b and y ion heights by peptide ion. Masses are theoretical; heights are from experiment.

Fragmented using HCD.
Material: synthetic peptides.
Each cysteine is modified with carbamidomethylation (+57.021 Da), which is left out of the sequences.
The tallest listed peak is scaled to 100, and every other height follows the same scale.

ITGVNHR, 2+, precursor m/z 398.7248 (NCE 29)
<pre>
175.119 (I=54) "y1"
215.139 (I=14) "b2"
263.148 (I=3) "y4++"
291.659 (I=6) "y5++"
342.183 (I=37) "y6++"
426.221 (I=21) "y3"
525.289 (I=8) "y4"
582.311 (I=100) "y5"
683.358 (I=92) "y6"
</pre>

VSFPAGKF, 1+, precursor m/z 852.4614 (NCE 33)
<pre>
187.108 (I=3) "b2"
294.181 (I=15) "y2"
334.176 (I=5) "b3"
351.203 (I=23) "y3"
422.240 (I=8) "y4"
431.229 (I=5) "b4"
502.266 (I=3) "b5"
519.293 (I=100) "y5"
559.287 (I=3) "b6"
666.361 (I=21) "y6"
687.382 (I=3) "b7"
753.393 (I=7) "y7"
</pre>

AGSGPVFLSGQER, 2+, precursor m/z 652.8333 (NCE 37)
<pre>
129.066 (I=7) "b2"
175.119 (I=16) "y1"
216.098 (I=2) "b3"
273.119 (I=6) "b4"
304.162 (I=4) "y2"
432.220 (I=2) "y3"
469.241 (I=2) "b6"
489.242 (I=22) "y4"
516.777 (I=3) "y9++"
576.274 (I=69) "y5"
689.358 (I=67) "y6"
836.426 (I=100) "y7"
935.495 (I=19) "y8"
1032.547 (I=22) "y9"
1089.569 (I=7) "y10"
1176.601 (I=2) "y11"
</pre>

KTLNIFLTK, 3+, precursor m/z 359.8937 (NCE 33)
<pre>
147.113 (I=65) "y1"
181.126 (I=1) "y3++"
229.142 (I=1) "b4++"
230.150 (I=29) "b2"
248.160 (I=100) "y2"
254.660 (I=5) "y4++"
311.202 (I=21) "y5++"
343.234 (I=20) "b3"
361.245 (I=51) "y3"
457.277 (I=19) "b4"
508.313 (I=31) "y4"
570.361 (I=14) "b5"
621.397 (I=2) "y5"
</pre>

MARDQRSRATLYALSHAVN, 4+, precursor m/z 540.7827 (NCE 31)
<pre>
133.061 (I=19) "y1"
232.129 (I=13) "y2"
303.166 (I=2) "y3"
359.186 (I=1) "b3"
474.213 (I=100) "b4"
483.918 (I=2) "b12+++"
507.597 (I=4) "b13+++"
527.257 (I=1) "y5"
536.775 (I=25) "b9++"
545.291 (I=11) "b14+++"
562.973 (I=47) "y15+++"
574.302 (I=59) "b15+++"
619.988 (I=21) "b16+++"
643.667 (I=15) "b17+++"
676.690 (I=1) "b18+++"
677.028 (I=2) "y18+++"
711.378 (I=1) "y7"
760.891 (I=2) "b13++"
817.433 (I=3) "b14++"
843.955 (I=1) "y15++"
860.949 (I=4) "b15++"
</pre>

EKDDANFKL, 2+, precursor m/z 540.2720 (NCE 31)
<pre>
132.102 (I=22) "y1"
260.197 (I=68) "y2"
337.143 (I=8) "b6++"
407.265 (I=19) "y3"
474.725 (I=20) "b8++"
475.751 (I=33) "y8++"
521.308 (I=14) "y4"
559.236 (I=7) "b5"
592.345 (I=15) "y5"
673.279 (I=16) "b6"
707.372 (I=16) "y6"
820.347 (I=23) "b7"
822.399 (I=100) "y7"
948.442 (I=10) "b8"
</pre>

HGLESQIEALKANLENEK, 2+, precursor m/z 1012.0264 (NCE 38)
<pre>
147.113 (I=12) "y1"
195.088 (I=100) "b2"
276.155 (I=12) "y2"
308.172 (I=40) "b3"
390.198 (I=28) "y3"
437.214 (I=39) "b4"
519.241 (I=21) "y4"
524.246 (I=14) "b5"
632.325 (I=14) "y5"
639.346 (I=2) "b12++"
652.305 (I=34) "b6"
746.368 (I=14) "y6"
765.389 (I=23) "b7"
817.405 (I=21) "y7"
894.432 (I=22) "b8"
945.500 (I=15) "y8"
965.469 (I=33) "b9"
1058.584 (I=10) "y9"
1078.553 (I=23) "b10"
1129.621 (I=8) "y10"
1206.648 (I=5) "b11"
1258.664 (I=8) "y11"
</pre>

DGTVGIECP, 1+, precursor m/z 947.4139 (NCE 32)
<pre>
116.071 (I=53) "y1"
274.103 (I=48) "b3"
276.101 (I=100) "y2"
373.172 (I=22) "b4"
405.144 (I=21) "y3"
430.193 (I=87) "b5"
543.277 (I=30) "b6"
672.320 (I=20) "b7"
</pre>

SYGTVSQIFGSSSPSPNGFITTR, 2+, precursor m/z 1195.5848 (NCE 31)
<pre>
175.119 (I=13) "y1"
251.103 (I=10) "b2"
276.167 (I=9) "y2"
308.124 (I=7) "b3"
377.214 (I=26) "y3"
409.172 (I=14) "b4"
490.298 (I=14) "y4"
508.240 (I=8) "b5"
595.272 (I=3) "b6"
637.367 (I=5) "y5"
694.388 (I=11) "y6"
723.331 (I=6) "b7"
808.431 (I=7) "y7"
836.415 (I=10) "b8"
905.484 (I=36) "y8"
992.516 (I=7) "y9"
1040.505 (I=2) "b10"
1089.569 (I=93) "y10"
1176.601 (I=44) "y11"
1263.633 (I=36) "y12"
1350.665 (I=27) "y13"
1407.686 (I=77) "y14"
1554.755 (I=100) "y15"
1667.839 (I=31) "y16"
1795.897 (I=8) "y17"
1882.929 (I=20) "y18"
</pre>

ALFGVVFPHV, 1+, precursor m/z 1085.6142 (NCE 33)
<pre>
185.128 (I=4) "b2"
255.145 (I=70) "y2"
332.197 (I=5) "b3"
352.198 (I=100) "y3"
389.218 (I=23) "b4"
488.287 (I=31) "b5"
499.266 (I=20) "y4"
587.355 (I=12) "b6"
598.335 (I=6) "y5"
697.403 (I=1) "y6"
734.424 (I=4) "b7"
754.425 (I=3) "y7"
901.493 (I=2) "y8"
968.535 (I=3) "b9"
</pre>